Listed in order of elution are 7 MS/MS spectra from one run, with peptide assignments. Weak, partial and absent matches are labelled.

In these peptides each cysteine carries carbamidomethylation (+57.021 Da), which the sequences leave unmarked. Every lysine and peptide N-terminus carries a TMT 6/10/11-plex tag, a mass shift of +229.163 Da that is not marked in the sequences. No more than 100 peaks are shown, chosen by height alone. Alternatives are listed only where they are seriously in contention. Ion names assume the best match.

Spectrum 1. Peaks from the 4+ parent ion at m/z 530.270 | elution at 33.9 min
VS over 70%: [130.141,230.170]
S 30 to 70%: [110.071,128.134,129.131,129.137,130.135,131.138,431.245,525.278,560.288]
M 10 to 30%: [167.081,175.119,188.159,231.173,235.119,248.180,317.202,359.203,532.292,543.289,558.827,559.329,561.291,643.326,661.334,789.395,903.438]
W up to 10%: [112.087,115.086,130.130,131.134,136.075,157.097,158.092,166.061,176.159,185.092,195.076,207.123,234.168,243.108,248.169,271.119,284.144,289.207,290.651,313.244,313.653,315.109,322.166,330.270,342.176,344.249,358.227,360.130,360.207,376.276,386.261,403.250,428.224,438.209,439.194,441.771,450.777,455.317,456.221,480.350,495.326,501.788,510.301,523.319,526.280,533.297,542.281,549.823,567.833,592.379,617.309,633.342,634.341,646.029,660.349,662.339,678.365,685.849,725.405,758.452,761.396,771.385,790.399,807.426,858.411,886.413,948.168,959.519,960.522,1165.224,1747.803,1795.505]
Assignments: y1+ +R at 175.119, y3+ +PS at 359.203, b1+ +S at 317.202, b2+ +N at 431.245, b3+ +E at 560.288, b4+ +T at 661.334, b5+ +Q at 789.395, b6+ +N at 903.438, y1-NH3+ at 158.092, y3-NH3+ at 342.176, y4-H3PO4+ at 428.224, y5-H3PO4+ at 525.278, y6-H3PO4++ at 441.771, y7-H3PO4++ at 510.301, y8-H3PO4++ at 558.827, b3-H2O+ at 542.281, b4-H2O+ at 643.326, b5-H2O+ at 771.385, b6-NH3+ at 886.413, a1+ at 289.207, a2+ at 403.250, a3+ at 532.292, a4+ at 633.342, a5+ at 761.396, internal PS-CO at 157.097, internal PS-H2O at 167.081, internal PS at 185.092, internal PH-CO at 207.123, internal PH at 235.119, internal QN at 243.108, internal KP at 455.317, internal HK at 495.326, internal PHK at 592.379, imm H at 110.071, imm R-NH3 at 112.087, whole tag at 230.170, reporter ion at 128.134, reporter ion at 129.131, reporter ion at 129.137, reporter ion at 130.130, reporter ion at 130.135, reporter ion at 130.141, reporter ion at 131.134, reporter ion at 131.138, whole tag M+1 at 231.173, y3+ M+1 at 360.207, y5-H3PO4+ M+1 at 526.280, a3+ M+1 at 533.297, b3-H2O+ M+1 at 543.289, y8-H3PO4++ M+1 at 559.329, b3+ M+1 at 561.291, a4+ M+1 at 634.341, b4+ M+1 at 662.339, b5+ M+1 at 790.399
Plausible peptides:
1. SNETQNPHKPS[Phospho]PSR with an M+1 precursor - 0.99
Modified residues: phosphorylation on S11
Formula: C80[13C]8H144N25[15N]2O31P
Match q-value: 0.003

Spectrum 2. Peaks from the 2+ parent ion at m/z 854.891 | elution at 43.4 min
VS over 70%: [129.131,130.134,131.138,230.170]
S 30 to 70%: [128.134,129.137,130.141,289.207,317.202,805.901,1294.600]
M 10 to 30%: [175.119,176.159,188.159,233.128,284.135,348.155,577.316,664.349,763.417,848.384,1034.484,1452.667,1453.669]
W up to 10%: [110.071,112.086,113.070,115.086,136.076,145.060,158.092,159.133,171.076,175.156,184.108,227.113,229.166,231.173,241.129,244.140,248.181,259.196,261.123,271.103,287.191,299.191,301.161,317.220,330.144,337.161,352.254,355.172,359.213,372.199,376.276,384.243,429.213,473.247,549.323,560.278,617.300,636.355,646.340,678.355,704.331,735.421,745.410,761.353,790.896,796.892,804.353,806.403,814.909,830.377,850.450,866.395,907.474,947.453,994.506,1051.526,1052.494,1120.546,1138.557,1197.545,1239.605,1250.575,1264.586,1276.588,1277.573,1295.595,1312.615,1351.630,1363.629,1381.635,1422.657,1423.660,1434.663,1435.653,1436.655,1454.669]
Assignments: y1+ +R at 175.119, b1+ +S at 317.202, b3+ +PY at 577.316, b4+ +S at 664.349, b5+ +V at 763.417, b6+ +S at 850.450, b7+ +G at 907.474, b8+ +S at 994.506, b9+ +G at 1051.526, b10+ +S at 1138.557, b11+ +T at 1239.605, y1-NH3+ at 158.092, y2-H3PO4+ at 244.140, y3-H3PO4+ at 301.161, y4-H3PO4+ at 372.199, y5-H3PO4+ at 473.247, y6-H3PO4+ at 560.278, y7-H3PO4+ at 617.300, y8-H3PO4+ at 704.331, y9-H3PO4+ at 761.353, y10-H3PO4+ at 848.384, y11-H3PO4+ at 947.453, y12-H3PO4+ at 1034.484, y13-H3PO4+ at 1197.545, y14-H3PO4+ at 1294.600, b4-H2O+ at 646.340, b5-H2O+ at 745.410, b10-H2O+ at 1120.546, a1+ at 289.207, a3+ at 549.323, a4+ at 636.355, a5+ at 735.421, prec-H3PO4++ at 805.901, internal SG at 145.060, internal PY-CO at 233.128, internal PY at 261.123, internal PYS-H2O at 330.144, internal PYS at 348.155, imm R-NH3 at 112.086, imm Y at 136.076, whole tag at 230.170, reporter ion at 128.134, reporter ion at 129.131, reporter ion at 129.137, reporter ion at 130.134, reporter ion at 130.141, reporter ion at 131.138, whole tag M+1 at 231.173, prec-H3PO4++ M+1 at 806.403, y14-H3PO4+ M+1 at 1295.595
Plausible peptides:
1. SPYSVSGSGSTAGS[Phospho]R - 0.99
Modified residues: phosphorylation on S14
Formula: C64[13C]4H111N19[15N]O29P
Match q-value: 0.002

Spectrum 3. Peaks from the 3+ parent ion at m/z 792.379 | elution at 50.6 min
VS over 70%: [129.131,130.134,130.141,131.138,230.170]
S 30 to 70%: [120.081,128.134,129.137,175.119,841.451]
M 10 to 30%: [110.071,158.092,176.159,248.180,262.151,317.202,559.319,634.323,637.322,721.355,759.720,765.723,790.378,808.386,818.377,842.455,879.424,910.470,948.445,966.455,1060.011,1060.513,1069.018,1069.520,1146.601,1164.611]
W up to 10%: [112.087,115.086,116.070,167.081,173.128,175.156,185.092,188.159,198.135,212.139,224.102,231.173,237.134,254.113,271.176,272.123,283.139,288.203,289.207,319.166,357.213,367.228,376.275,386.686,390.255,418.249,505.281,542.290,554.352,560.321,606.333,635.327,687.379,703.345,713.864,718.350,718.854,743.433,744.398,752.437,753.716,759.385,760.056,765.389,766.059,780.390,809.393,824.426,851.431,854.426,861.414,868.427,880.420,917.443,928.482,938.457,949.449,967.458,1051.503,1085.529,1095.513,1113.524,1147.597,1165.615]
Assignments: y1+ +R at 175.119, y2+ +L at 288.203, y5+ +PSS at 559.319, y6+ +Q at 687.379, y7+ +G at 744.398, y8+ +P at 841.451, b1+ +S at 317.202, b2+ +T at 418.249, b3+ +S at 505.281, b4+ +E at 634.323, b5+ +S at 721.355, b6+ +S at 808.386, b7+ +A at 879.424, b8+ +S at 966.455, b9+ +F at 1113.524, y1-NH3+ at 158.092, y2-NH3+ at 271.176, y5-NH3+ at 542.290, y8-NH3+ at 824.426, y9-H3PO4+ at 910.470, y15-H2O++ at 818.377, b5-H2O+ at 703.345, b6-H2O+ at 790.378, b7-H2O+ at 861.414, b8-H2O+ at 948.445, b9-H2O+ at 1095.513, b12-H3PO4++ at 718.350, a1+ at 289.207, a2+ at 390.255, a4+ at 606.333, a6+ at 780.390, a7+ at 851.431, a8+ at 938.457, a9+ at 1085.529, prec-H3PO4+++ at 759.385, internal PS-H2O at 167.081, internal PS at 185.092, internal PSS-H2O at 254.113, internal PSS at 272.123, internal PGQ at 283.139, imm R-NH3 at 112.087, imm F at 120.081, whole tag at 230.170, reporter ion at 128.134, reporter ion at 129.131, reporter ion at 129.137, reporter ion at 130.134, reporter ion at 130.141, reporter ion at 131.138, whole tag M+1 at 231.173, y5+ M+1 at 560.321, b4+ M+1 at 635.327, b12-H3PO4++ M+1 at 718.854, prec-H3PO4+++ M+1 at 759.720, prec-H3PO4+++ M+2 at 760.056, b6+ M+1 at 809.393, y8+ M+1 at 842.455, b7+ M+1 at 880.420, b8-H2O+ M+1 at 949.449, b8+ M+1 at 967.458
Plausible peptides:
1. STSESSASFPRS[Phospho]PGQPSSLR with an M+1 precursor - 0.98
Modified residues: phosphorylation on S12
Formula: C93[13C]4H158N28[15N]O38P
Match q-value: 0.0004

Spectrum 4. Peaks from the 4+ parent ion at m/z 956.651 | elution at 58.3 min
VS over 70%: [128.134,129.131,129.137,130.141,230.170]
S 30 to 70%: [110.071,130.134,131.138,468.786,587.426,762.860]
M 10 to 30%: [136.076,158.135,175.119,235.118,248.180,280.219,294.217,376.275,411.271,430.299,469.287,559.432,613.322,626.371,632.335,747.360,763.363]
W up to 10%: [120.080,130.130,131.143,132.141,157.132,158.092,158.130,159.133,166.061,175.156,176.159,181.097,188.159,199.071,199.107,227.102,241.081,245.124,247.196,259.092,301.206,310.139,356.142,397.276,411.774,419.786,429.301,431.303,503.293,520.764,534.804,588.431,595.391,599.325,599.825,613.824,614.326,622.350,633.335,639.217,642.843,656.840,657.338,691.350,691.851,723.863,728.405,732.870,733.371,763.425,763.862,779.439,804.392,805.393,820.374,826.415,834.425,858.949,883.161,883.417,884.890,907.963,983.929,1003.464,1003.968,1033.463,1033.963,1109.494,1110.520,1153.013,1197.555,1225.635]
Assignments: y1+ +R at 175.119, y4+ +LQS at 503.293, y5+ +E at 632.335, y6+ +D at 747.360, y8++ +HR at 520.764, y12++ at 762.860, y13++ +D at 820.374, y14++ +E at 884.890, b1+ +K at 587.426, b1++ at 294.217, b3++ +PH at 411.271, b4++ +D at 468.786, b6+ +CE at 1225.635, b6++ at 613.322, b7++ +S at 656.840, y1-NH3+ at 158.092, y2-NH3+ at 245.124, y9-NH3+ at 1110.520, y10-NH3+ at 1197.555, y16-H3PO4++ at 983.929, y17-H3PO4++ at 1033.463, b8-H3PO4++ at 691.350, a1+ at 559.432, internal PH at 235.118, internal EE-H2O at 241.081, internal EE at 259.092, internal PHDCE at 639.217, imm H at 110.071, imm F at 120.080, imm Y at 136.076, whole tag at 230.170, reporter ion at 128.134, reporter ion at 129.131, reporter ion at 129.137, reporter ion at 130.130, reporter ion at 130.134, reporter ion at 130.141, reporter ion at 131.138, reporter ion at 131.143, reporter ion M+1 at 132.141, b3++ M+1 at 411.774, b4++ M+1 at 469.287, b1+ M+1 at 588.431, b6++ M+1 at 613.824, b6++ M+2 at 614.326, y5+ M+1 at 633.335, b7++ M+1 at 657.338, b8-H3PO4++ M+1 at 691.851, y12++ M+1 at 763.363, y12++ M+2 at 763.862, y17-H3PO4++ M+1 at 1033.963
Plausible peptides:
1. KPHDCESS[Phospho]T[Phospho]VS[Phospho]EEDYFSSHRDELQSR - 0.75
2. KPHDCES[Phospho]ST[Phospho]VS[Phospho]EEDYFSSHRDELQSR - 0.15
3. KPHDCES[Phospho]S[Phospho]TVS[Phospho]EEDYFSSHRDELQSR - 0.05

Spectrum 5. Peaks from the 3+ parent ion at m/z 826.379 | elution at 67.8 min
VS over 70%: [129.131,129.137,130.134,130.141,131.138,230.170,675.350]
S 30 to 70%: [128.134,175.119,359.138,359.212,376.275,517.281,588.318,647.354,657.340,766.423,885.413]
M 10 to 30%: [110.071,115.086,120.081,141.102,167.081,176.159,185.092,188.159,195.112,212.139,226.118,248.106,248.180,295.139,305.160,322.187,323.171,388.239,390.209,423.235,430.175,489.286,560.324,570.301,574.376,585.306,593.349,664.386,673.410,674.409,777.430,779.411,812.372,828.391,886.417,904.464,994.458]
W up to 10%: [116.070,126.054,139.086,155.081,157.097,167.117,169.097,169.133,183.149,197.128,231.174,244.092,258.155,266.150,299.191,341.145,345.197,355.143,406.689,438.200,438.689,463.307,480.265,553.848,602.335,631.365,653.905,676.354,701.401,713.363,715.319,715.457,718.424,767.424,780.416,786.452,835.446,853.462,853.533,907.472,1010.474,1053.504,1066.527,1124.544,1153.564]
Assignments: y1+ +R at 175.119, y2+ +F at 322.187, y3+ +T at 423.235, y4+ +F at 570.301, y6+ +PV at 766.423, b2+ +GT at 388.239, b3+ +E at 517.281, b4+ +A at 588.318, b5+ +S at 675.350, y2-NH3+ at 305.160, y7-H3PO4+ at 835.446, y10-H3PO4+ at 1066.527, y11-H3PO4+ at 1153.564, b5-H2O+ at 657.340, a3+ at 489.286, a4+ at 560.324, a5+ at 647.354, internal PPQ at 323.171, imm F at 120.081, whole tag at 230.170, reporter ion at 128.134, reporter ion at 129.131, reporter ion at 129.137, reporter ion at 130.134, reporter ion at 130.141, reporter ion at 131.138, whole tag M+1 at 231.174, b5+ M+1 at 676.354, y6+ M+1 at 767.424
Plausible peptides:
1. GTEASPPQNNSGSSS[Phospho]PVFTFR with an M+1 precursor - 0.50
2. GTEASPPQNNSGSS[Phospho]SPVFTFR with an M+1 precursor - 0.30
3. GTEASPPQNNSGS[Phospho]SSPVFTFR with an M+1 precursor - 0.10

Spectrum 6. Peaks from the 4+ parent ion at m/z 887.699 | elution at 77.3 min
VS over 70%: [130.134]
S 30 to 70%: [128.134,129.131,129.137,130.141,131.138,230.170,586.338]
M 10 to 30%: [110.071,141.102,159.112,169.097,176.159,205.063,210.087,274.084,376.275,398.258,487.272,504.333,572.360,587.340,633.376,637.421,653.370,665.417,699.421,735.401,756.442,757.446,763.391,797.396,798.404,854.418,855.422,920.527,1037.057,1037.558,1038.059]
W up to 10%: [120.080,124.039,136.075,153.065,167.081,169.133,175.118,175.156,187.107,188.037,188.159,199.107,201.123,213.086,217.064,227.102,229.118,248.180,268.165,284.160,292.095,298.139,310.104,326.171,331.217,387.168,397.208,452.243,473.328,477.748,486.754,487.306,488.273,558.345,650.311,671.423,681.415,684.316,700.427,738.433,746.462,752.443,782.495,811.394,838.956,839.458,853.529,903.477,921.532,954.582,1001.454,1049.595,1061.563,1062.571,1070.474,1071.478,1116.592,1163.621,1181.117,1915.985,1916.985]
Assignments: y1+ +K at 376.275, y2+ +Q at 504.333, y3+ +E at 633.376, y4+ +L at 746.462, y7+ +GEE at 1061.563, y10++ +EEK at 838.956, y11++ +E at 903.477, y14++ +PAV at 1037.057, b1+ +T at 331.217, b4+ +SS[Phospho]V at 684.316, b5+ +L at 797.396, b6+ +G at 854.418, b7+ +M[Oxidation] at 1001.454, y2-NH3+ at 487.306, b3-H3PO4+ at 487.272, b4-H3PO4+ at 586.338, b5-H3PO4+ at 699.421, b6-H3PO4+ at 756.442, b8-H2O+ at 1070.474, internal PAV at 268.165, internal GM[Oxidation]S-H2O at 274.084, internal GM[Oxidation]S at 292.095, internal PAVE at 397.208, whole tag at 230.170, reporter ion at 128.134, reporter ion at 129.131, reporter ion at 129.137, reporter ion at 130.134, reporter ion at 130.141, reporter ion at 131.138, b3-H3PO4+ M+1 at 488.273, b4-H3PO4+ M+1 at 587.340, b5-H3PO4+ M+1 at 700.427, b6-H3PO4+ M+1 at 757.446, b5+ M+1 at 798.404, y10++ M+1 at 839.458, b6+ M+1 at 855.422, y14++ M+1 at 1037.558, y14++ M+2 at 1038.059, y7+ M+1 at 1062.571, b8-H2O+ M+1 at 1071.478
Plausible peptides:
1. TSS[Phospho]VLGM[Oxidation]SVESAPAVEEEKGEELEQK with an M+1 precursor - 0.95
2. TS[Phospho]SVLGM[Oxidation]SVESAPAVEEEKGEELEQK with an M+1 precursor - 0.05
Modified residues: phosphorylation on S3 and oxidation on M7
Formula: C139[13C]12H252N32[15N]3O57PS
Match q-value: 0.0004

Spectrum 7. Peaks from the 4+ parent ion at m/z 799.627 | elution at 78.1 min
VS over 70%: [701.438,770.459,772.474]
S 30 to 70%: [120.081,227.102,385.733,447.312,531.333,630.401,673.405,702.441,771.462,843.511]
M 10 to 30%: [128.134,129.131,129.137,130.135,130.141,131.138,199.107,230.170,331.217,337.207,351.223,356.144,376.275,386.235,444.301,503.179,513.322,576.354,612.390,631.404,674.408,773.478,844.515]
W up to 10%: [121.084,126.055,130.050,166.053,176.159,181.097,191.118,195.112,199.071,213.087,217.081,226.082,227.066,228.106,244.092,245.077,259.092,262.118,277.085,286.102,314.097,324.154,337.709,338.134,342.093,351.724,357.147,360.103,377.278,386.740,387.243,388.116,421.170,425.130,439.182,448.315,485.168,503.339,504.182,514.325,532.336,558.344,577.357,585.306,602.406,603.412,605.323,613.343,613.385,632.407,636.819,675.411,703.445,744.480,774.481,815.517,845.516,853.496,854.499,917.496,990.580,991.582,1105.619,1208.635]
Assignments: b1+ +T at 331.217, b2+ +L at 444.301, b3+ +S at 531.333, b4+ +V at 630.401, b5+ +A at 701.438, b6+ +A at 772.474, b7+ +A at 843.511, b8+ +F at 990.580, b3-H2O+ at 513.322, b4-H2O+ at 612.390, a3+ at 503.339, a4+ at 602.406, a6+ at 744.480, a7+ at 815.517, internal PPE at 324.154, internal EPE-H2O at 338.134, internal DED-H2O at 342.093, internal EPE at 356.144, internal DED at 360.103, internal EAK at 558.344, imm F at 120.081, whole tag at 230.170, reporter ion at 128.134, reporter ion at 129.131, reporter ion at 129.137, reporter ion at 130.135, reporter ion at 130.141, reporter ion at 131.138, imm F M+1 at 121.084, internal EPE M+1 at 357.147, b3-H2O+ M+1 at 514.325, b3+ M+1 at 532.336, a4+ M+1 at 603.412, b4+ M+1 at 631.404, b4+ M+2 at 632.407, b5+ M+1 at 702.441, b5+ M+2 at 703.445, b6+ M+1 at 773.478, b6+ M+2 at 774.481, b7+ M+1 at 844.515, b7+ M+2 at 845.516, b8+ M+1 at 991.582
Plausible peptides:
1. TLSVAAAFNEDEDSEPEEMPPEAKM - 0.90
Modified residues: only the fixed ones
Formula: C131[13C]8H217N29[15N]2O50S2

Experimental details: The biological material was derived from Homo sapiens. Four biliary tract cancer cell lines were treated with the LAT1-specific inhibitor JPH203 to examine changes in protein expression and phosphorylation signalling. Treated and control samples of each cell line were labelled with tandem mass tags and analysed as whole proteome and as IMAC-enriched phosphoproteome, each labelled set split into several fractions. Sample details: strain: KKU-100; material: biliary tract cancer cells; extract: IMAC phosphopeptide enrichment. Cleaved with trypsin. Instrument for these spectra: Q Exactive.